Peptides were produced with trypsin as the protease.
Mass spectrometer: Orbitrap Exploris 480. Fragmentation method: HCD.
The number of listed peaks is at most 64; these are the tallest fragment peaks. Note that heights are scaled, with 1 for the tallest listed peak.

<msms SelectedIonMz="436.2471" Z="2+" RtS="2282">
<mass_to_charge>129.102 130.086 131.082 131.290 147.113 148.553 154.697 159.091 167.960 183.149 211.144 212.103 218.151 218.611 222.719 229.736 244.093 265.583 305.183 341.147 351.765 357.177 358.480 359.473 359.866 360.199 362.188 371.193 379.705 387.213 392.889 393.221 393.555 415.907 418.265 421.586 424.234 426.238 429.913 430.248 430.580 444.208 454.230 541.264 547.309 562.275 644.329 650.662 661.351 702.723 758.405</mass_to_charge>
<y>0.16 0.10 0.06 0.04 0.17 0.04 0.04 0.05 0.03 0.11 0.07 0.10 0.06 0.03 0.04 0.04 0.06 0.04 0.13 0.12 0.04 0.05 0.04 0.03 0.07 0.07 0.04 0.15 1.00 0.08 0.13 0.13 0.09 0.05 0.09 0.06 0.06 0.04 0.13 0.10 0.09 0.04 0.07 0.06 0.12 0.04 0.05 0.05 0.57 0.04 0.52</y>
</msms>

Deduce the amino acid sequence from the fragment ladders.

Neutral mass 870.480 Da (precursor m/z 436.2471, 2+).

Reading the y ions from the C-terminus, with water plus a proton (19.018) as the start:
y1 147.113: +128.095 = K
y2 218.151: +71.038 = A
y3 305.183: +87.032 = S
y4 418.265: +113.082 = L/I
y5 547.309: +129.044 = E
y6 661.351: +114.042 = N
y7 758.405: +97.054 = P
Final y -> MH+: 113.08 = L/I

Start at 1.007 (a proton) and follow the b series from the N-terminus:
b2 211.144: +210.137 = a gap, perhaps L/I + P
b4 454.230: +243.086 = a gap, perhaps D + Q, or E + N, or G + W

LPNELSAK is the matched peptide, and its calculated mass is 870.481 Da. Note that the steps do not separate L from I.

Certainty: 0.99
Interpreted peaks: 147.11 -> y1; 218.15 -> y2; 305.18 -> y3; 418.27 -> y4; 547.31 -> y5; 661.35 -> y6; 758.41 -> y7; 379.71 -> y7 2+; 211.14 -> b2; 454.23 -> b4; 129.10 -> y1-H2O; 130.09 -> y1-NH3; 644.33 -> y6-NH3; 371.19 -> y7-NH3 2+; 183.15 -> a2; 426.24 -> a4; 212.10 -> int(PN); 244.09 -> int(NE); 341.15 -> int(PNE); 357.18 -> int(NEL); 444.21 -> int(NELS); 541.26 -> int(PNELS)